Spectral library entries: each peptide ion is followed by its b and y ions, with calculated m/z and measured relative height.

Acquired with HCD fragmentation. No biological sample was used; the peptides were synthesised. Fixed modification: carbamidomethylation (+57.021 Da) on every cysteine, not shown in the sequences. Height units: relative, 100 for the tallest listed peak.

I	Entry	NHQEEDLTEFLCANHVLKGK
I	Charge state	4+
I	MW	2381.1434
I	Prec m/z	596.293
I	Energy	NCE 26
- 147.1128 (1) "y1"
- 204.1343 (9) "y2"
- 252.1091 (5) "b2"
- 332.2292 (4) "y3"
- 377.1436 (14) "b6^2+"
- 380.1677 (2) "b3"
- 380.5500 (2) "y10^3+"
- 429.5728 (2) "y11^3+"
- 433.6856 (8) "b7^2+"
- 433.7640 (5) "y8^2+"
- 445.3133 (2) "y4"
- 484.2094 (18) "b8^2+"
- 506.2695 (19) "y13^3+"
- 509.2103 (9) "b4"
- 513.7793 (32) "y9^2+"
- 543.9642 (1) "y14^3+"
- 544.3817 (2) "y5"
- 570.3214 (47) "y10^2+"
- 638.2529 (9) "b5"
- 643.8555 (100) "y11^2+"
- 708.3768 (89) "y12^2+"
- 753.2798 (74) "b6"
- 758.9007 (91) "y13^2+"
- 815.4427 (5) "y14^2+"
- 866.3639 (39) "b7"
- 866.5207 (3) "y8"
- 872.9562 (5) "y15^2+"
- 967.4116 (8) "b8"
- 1026.5513 (7) "y9"
- 1096.4541 (8) "b9"

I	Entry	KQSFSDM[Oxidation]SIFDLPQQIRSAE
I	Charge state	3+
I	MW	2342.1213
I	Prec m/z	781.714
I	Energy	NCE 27
- 148.0604 (27) "y1"
- 219.0975 (3) "y2"
- 257.1608 (3) "b2"
- 420.6815 (5) "b7^2+"
- 462.2307 (22) "y4"
- 464.1975 (7) "b8^2+"
- 464.7460 (85) "y8^2+"
- 520.7395 (6) "b9^2+"
- 521.2880 (11) "y9^2+"
- 575.3148 (13) "y5"
- 651.7872 (16) "b11^2+"
- 693.3203 (5) "b6"
- 703.3734 (15) "y6"
- 708.3292 (9) "b12^2+"
- 831.4319 (14) "y7"
- 840.3557 (5) "b7"
- 927.3876 (12) "b8"
- 928.4847 (100) "y8"
- 1019.5068 (5) "b17^2+"
- 1040.4717 (14) "b9"
- 1098.5414 (6) "b19^2+"
- 1156.5957 (10) "y10"
- 1302.5671 (10) "b11"
- 1415.6511 (6) "b12"

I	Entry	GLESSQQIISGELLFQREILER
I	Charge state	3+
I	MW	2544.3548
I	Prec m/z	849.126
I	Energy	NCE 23
- 171.1128 (36) "b2"
- 175.1190 (3) "y1"
- 300.1554 (19) "b3"
- 387.1874 (12) "b4"
- 472.2696 (1) "y7^2+"
- 474.2195 (6) "b5"
- 545.8038 (3) "y8^2+"
- 602.2780 (5) "b6"
- 658.8879 (3) "y10^2+"
- 723.4092 (3) "y11^2+"
- 730.3366 (10) "b7"
- 751.9199 (23) "y12^2+"
- 795.4359 (55) "y13^2+"
- 851.9780 (90) "y14^2+"
- 908.5200 (66) "y15^2+"
- 956.5048 (7) "b9"
- 972.5493 (67) "y16^2+"
- 1036.5786 (46) "y17^2+"
- 1043.5367 (4) "b10"
- 1080.0946 (53) "y18^2+"
- 1123.6106 (100) "y19^2+"
- 1188.1318 (47) "y20^2+"

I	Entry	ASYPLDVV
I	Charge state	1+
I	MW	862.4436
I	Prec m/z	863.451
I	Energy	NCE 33
- 159.0764 (4) "b2"
- 217.1547 (11) "y2"
- 322.1397 (11) "b3"
- 332.1816 (7) "y3"
- 419.1925 (26) "b4"
- 445.2657 (4) "y4"
- 532.2766 (4) "b5"
- 542.3184 (100) "y5"
- 647.3035 (6) "b6"
- 705.3818 (17) "y6"

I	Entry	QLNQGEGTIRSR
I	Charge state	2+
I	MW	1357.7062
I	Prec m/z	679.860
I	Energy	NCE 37
- 175.1190 (100) "y1"
- 242.1499 (76) "b2"
- 262.1510 (72) "y2"
- 345.2063 (78) "y6^2+"
- 356.1928 (86) "b3"
- 418.2521 (7) "y3"
- 438.2383 (27) "y8^2+"
- 502.2676 (40) "y9^2+"
- 531.3362 (5) "y4"
- 559.2891 (95) "y10^2+"
- 592.8046 (18) "b11^2+"
- 615.8311 (71) "y11^2+"
- 670.3155 (6) "b6"
- 689.4053 (68) "y6"
- 818.4479 (9) "y7"
- 875.4694 (65) "y8"
- 1003.5280 (28) "y9"
- 1097.5698 (15) "b10"
- 1117.5708 (45) "y10"
- 1184.6018 (14) "b11"

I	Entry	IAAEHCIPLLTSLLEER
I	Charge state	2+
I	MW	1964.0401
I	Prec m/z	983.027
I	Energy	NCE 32
- 175.1190 (7) "y1"
- 185.1284 (6) "b2"
- 256.1656 (5) "b3"
- 304.1616 (10) "y2"
- 385.2082 (3) "b4"
- 433.2041 (3) "y3"
- 522.2671 (17) "b5"
- 546.2882 (3) "y4"
- 585.8401 (1) "y10^2+"
- 653.8448 (1) "b12^2+"
- 659.3723 (2) "y5"
- 682.2977 (35) "b6"
- 722.3974 (1) "y12^2+"
- 746.4043 (4) "y6"
- 790.9269 (9) "y13^2+"
- 795.3818 (21) "b7"
- 847.4520 (9) "y7"
- 855.4482 (1) "y14^2+"
- 890.9667 (2) "y15^2+"
- 892.4346 (1) "b8"
- 926.4853 (2) "y16^2+"
- 960.5360 (5) "y8"
- 1005.5186 (2) "b9"
- 1073.6201 (3) "y9"
- 1118.6027 (1) "b10"
- 1170.6729 (100) "y10"
- 1219.6504 (1) "b11"
- 1283.7570 (19) "y11"
- 1306.6824 (1) "b12"
- 1419.7665 (1) "b13"
- 1443.7876 (21) "y12"
- 1532.8505 (1) "b14"
- 1580.8464 (5) "y13"
- 1661.8931 (1) "b15"
- 1709.8890 (1) "y14"

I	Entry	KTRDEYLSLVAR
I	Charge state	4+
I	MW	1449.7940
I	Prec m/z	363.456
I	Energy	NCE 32
- 173.1159 (5) "y3^2+"
- 175.1190 (93) "y1"
- 246.1561 (94) "y2"
- 315.6639 (6) "b5^2+"
- 345.2245 (100) "y3"
- 397.1956 (24) "b6^2+"
- 453.7376 (10) "b7^2+"
- 458.3085 (22) "y4"
- 501.2780 (7) "b4"
- 545.3406 (19) "y5"
- 630.3206 (17) "b5"
- 793.3839 (20) "b6"
- 906.4680 (6) "b7"
- 993.5000 (4) "b8"

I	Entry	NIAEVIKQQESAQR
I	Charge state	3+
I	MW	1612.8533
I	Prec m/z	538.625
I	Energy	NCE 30
- 175.1190 (5) "y1"
- 228.1343 (22) "b2"
- 299.1714 (6) "b3"
- 303.1775 (2) "y2"
- 374.2146 (2) "y3"
- 428.2140 (1) "b4"
- 461.2467 (9) "y4"
- 487.7543 (20) "y8^2+"
- 527.2824 (5) "b5"
- 544.2964 (18) "y9^2+"
- 590.2892 (9) "y5"
- 593.8306 (15) "y10^2+"
- 658.3519 (24) "y11^2+"
- 693.8704 (100) "y12^2+"
- 718.3478 (14) "y6"
- 846.4064 (29) "y7"
- 974.5014 (18) "y8"
- 1087.5854 (6) "y9"

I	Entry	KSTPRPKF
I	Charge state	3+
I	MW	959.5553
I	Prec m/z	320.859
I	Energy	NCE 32
- 166.0863 (30) "y1"
- 216.1343 (1) "b2"
- 294.1812 (5) "y2"
- 317.1819 (2) "b3"
- 322.6976 (18) "y5^2+"
- 334.1979 (2) "b6^2+"
- 373.2214 (4) "y6^2+"
- 391.2340 (10) "y3"
- 416.7374 (1) "y7^2+"
- 547.3351 (5) "y4"
- 644.3879 (100) "y5"
- 667.3886 (15) "b6"
- 745.4355 (2) "y6"

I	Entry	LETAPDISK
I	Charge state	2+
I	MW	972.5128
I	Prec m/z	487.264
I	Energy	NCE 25
- 147.1128 (1) "y1"
- 234.1448 (3) "y2"
- 243.1339 (57) "b2"
- 280.1579 (2) "y5^2+"
- 315.6765 (1) "y6^2+"
- 344.1816 (6) "b3"
- 347.2289 (3) "y3"
- 366.2003 (1) "y7^2+"
- 415.2187 (2) "b4"
- 430.7216 (1) "y8^2+"
- 462.2558 (1) "y4"
- 559.3086 (28) "y5"
- 627.2985 (1) "b6"
- 630.3457 (12) "y6"
- 731.3934 (100) "y7"
- 740.3825 (1) "b7"
- 827.4146 (1) "b8"
- 860.4360 (12) "y8"

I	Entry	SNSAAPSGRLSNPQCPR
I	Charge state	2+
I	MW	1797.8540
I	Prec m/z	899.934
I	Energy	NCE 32
- 175.1190 (21) "y1"
- 202.0822 (54) "b2"
- 272.1717 (62) "y2"
- 289.1143 (30) "b3"
- 360.1514 (32) "b4"
- 431.1885 (35) "b5"
- 432.2024 (22) "y3"
- 657.3137 (100) "y5"
- 684.8437 (42) "y12^2+"
- 720.3622 (15) "y13^2+"
- 755.8808 (20) "y14^2+"
- 771.3566 (25) "y6"
- 799.3968 (24) "y15^2+"
- 828.3959 (24) "b9"
- 858.3887 (49) "y7"
- 971.4727 (46) "y8"
- 1142.5549 (73) "b12"
- 1367.6663 (34) "b14"
- 1368.6801 (23) "y12"
- 1527.6969 (34) "b15"